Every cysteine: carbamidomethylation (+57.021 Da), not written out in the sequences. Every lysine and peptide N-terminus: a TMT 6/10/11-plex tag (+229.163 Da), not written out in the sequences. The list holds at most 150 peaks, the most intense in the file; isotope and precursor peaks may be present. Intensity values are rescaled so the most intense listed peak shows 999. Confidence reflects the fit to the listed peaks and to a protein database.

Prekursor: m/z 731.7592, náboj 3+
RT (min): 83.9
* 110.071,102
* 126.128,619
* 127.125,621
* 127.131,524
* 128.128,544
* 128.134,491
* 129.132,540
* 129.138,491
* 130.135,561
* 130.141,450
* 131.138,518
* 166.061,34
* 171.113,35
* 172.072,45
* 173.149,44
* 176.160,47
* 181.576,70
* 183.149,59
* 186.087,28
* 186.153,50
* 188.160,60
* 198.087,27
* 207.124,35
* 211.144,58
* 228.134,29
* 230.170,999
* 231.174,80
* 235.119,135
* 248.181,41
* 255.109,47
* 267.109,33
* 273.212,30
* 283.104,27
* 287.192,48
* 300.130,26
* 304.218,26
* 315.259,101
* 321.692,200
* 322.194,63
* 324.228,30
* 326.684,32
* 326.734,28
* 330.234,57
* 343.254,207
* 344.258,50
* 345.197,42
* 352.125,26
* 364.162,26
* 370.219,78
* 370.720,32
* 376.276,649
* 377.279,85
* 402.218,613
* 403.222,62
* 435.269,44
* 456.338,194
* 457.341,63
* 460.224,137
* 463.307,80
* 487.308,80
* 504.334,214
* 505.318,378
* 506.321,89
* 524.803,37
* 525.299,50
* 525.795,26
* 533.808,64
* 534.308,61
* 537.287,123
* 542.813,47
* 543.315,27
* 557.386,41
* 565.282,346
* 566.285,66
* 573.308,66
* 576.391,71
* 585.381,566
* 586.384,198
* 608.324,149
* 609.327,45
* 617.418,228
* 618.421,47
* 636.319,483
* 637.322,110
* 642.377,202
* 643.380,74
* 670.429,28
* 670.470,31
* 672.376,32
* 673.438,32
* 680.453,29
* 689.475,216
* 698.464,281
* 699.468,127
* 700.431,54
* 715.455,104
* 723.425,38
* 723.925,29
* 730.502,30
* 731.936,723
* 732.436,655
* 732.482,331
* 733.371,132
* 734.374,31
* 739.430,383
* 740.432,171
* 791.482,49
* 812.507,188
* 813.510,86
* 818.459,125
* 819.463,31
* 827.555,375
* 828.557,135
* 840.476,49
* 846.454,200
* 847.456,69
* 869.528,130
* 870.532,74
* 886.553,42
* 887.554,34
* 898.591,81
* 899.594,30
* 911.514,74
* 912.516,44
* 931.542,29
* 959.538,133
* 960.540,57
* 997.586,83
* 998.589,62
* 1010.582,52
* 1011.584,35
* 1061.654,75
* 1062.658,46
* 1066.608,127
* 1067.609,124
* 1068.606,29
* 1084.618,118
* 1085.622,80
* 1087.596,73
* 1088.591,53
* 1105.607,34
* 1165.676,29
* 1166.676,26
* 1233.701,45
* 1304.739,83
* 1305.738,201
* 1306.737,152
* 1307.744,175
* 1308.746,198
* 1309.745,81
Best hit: IIEINGQSVVATPHEK - near certain, 99%
Modified residues: only the fixed ones | Molecular formula: C92[13C]8H167N23[15N]2O29 | Calculated mass: 2192.2571 Da | Mass error: -0.6 ppm | Bond coverage: 15 of 15 | From protein: Amyloid-beta A4 precursor protein-binding family A member 1 (Apba1, B2RUJ5) | Species: Mus musculus | Precursor neutral mass: 2192.256 Da | Residues whose order the peaks leave open: none
Interpreted peaks:
immonium H 110.071
reporter ion 126.128
reporter ion 127.125
reporter ion 127.131
reporter ion 128.128
reporter ion 128.134
reporter ion 129.132
reporter ion 129.138
reporter ion 130.135
reporter ion 130.141
reporter ion 131.138
intact tag 230.170
intact tag isotope 231.174
int(NGQ) 300.130
a(1) 315.259
y(3)^2+ 321.692
y(3)^2+ isotope 322.194
b(1) 343.254
b(1) isotope 344.258
int(PHE) 364.162
y(4)^2+ 370.219
y(4)^2+ isotope 370.720
y(1) 376.276
y(1) isotope 377.279
b(2) 456.338
b(2) isotope 457.341
y(2)-H2O 487.308
y(2) 505.318
y(2) isotope 506.321
a(3) 557.386
b(3) 585.381
b(3) isotope 586.384
y(3) 642.377
y(3) isotope 643.380
a(4) 670.470
b(4)-H2O 680.453
b(4) 698.464
b(4) isotope 699.468
y(4) 739.430
y(4) isotope 740.432
b(5) 812.507
b(5) isotope 813.510
y(5) 840.476
b(6) 869.528
b(6) isotope 870.532
y(6) 911.514
y(6) isotope 912.516
b(7) 997.586
b(7) isotope 998.589
y(7) 1010.582
y(7) isotope 1011.584
b(8)-H2O 1066.608
b(8)-H2O isotope 1067.609
b(8)-H2O 2nd isotope 1068.606
b(8) 1084.618
b(8) isotope 1085.622
b(9)-H2O 1165.676
b(9)-H2O isotope 1166.676
Further peaks fit a co-eluting peptide: GDYAPILQK, 2+, precursor 731.94. Ions: b(2) 402.218, y(2) 504.334, b(3) 565.282, y(3) 617.418, b(4) 636.319, y(4) 730.502, b(5) 733.371, y(5) 827.555, b(6) 846.454, y(6) 898.591, b(7) 959.538, y(7) 1061.654, b(8) 1087.596

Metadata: Derived from Mus musculus. Conditions of this sample: strain: C57BL/6J background; material: hippocampus; time: postnatal day 20; extract: total proteome (phospho-enrichment flow-through), high-pH reversed-phase fraction; tmt mix: 5 control and 5 Ndr1/2 double knockout hippocampi; fraction: high-pH fraction 4. The digestion used trypsin. The measurements used Orbitrap Eclipse as the mass spectrometer and HCD for fragmentation.